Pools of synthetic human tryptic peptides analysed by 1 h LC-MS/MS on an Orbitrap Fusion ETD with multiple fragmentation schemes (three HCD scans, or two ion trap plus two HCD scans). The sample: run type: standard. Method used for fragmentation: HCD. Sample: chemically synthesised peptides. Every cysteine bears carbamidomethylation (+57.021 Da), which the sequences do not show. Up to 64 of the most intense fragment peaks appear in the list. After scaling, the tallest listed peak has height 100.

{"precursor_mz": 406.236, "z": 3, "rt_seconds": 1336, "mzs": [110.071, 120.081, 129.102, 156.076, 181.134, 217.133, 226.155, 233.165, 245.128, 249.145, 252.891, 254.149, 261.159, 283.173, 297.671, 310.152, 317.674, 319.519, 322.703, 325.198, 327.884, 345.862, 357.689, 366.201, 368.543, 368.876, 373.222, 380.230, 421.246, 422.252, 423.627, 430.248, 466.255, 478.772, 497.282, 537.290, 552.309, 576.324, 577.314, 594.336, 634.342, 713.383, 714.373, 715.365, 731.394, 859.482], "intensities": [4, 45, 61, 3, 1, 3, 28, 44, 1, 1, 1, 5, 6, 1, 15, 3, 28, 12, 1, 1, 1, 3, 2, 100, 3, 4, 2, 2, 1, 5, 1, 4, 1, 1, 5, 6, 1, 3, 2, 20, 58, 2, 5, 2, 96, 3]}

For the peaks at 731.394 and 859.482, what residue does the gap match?
The separation is 128.088, consistent with lysine (K) at residue mass 128.095.

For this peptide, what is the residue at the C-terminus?
Histidine, written H.

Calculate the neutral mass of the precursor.
Computed: 1215.686 Da. Method: (m/z − 1.00728) × 3.

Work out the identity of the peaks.
  156.076 y1 +H
  310.152 y3 +PG
  466.255 y4 +R
  537.290 y5 +A
  634.342 y6 +P
  317.674 y6 2+
  731.394 y7 +P
  366.201 y7 2+
  859.482 y8 +K
  430.248 y8 2+
  478.772 y9 2+ +P
  319.519 y9 3+
  552.309 y10 2+ +F
  368.543 y10 3+
  261.159 b2 +IF
  714.373 y7-NH3
  357.689 y7-NH3 2+
  233.165 a2
  217.133 internal-FP-CO
  226.155 internal-PK
  245.128 internal-FP
  325.198 internal-PAR
  373.222 internal-FPK
  422.252 internal-PPAR
  576.324 internal-PPARPG
  110.071 immonium H
  120.081 immonium F
  368.876 y10 3+ M+1

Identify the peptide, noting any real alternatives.
IFPKPPARPGH [99%]